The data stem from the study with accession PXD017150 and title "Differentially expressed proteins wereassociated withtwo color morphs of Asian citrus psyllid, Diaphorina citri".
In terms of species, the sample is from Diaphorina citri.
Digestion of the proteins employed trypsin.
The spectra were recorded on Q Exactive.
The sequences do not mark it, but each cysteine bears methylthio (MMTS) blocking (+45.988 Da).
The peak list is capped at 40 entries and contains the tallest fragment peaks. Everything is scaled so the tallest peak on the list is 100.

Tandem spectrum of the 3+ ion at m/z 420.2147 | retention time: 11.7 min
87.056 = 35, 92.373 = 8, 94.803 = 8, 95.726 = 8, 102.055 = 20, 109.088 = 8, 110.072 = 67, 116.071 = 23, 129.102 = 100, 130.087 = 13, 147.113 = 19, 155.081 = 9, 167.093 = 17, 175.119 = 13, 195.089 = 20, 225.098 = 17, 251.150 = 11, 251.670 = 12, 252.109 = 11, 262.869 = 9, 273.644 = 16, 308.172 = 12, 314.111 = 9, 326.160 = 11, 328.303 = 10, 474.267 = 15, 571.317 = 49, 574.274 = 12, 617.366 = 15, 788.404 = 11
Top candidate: GHLEHNPGLER (confidence 0.99)
Mods: none
Monoisotopic mass: 1257.6214 Da
Precursor error: +0.7 ppm
Intensity explained: 44%
Cleavages seen: 6 of 10
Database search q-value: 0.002
Organism: Diaphorina citri
Explained peaks:
N immonium	87.056
E immonium	102.055
H immonium	110.072
a2	167.093
y1	175.119
b2	195.089
b3	308.172
y4	474.267
y5	571.317
b5	574.274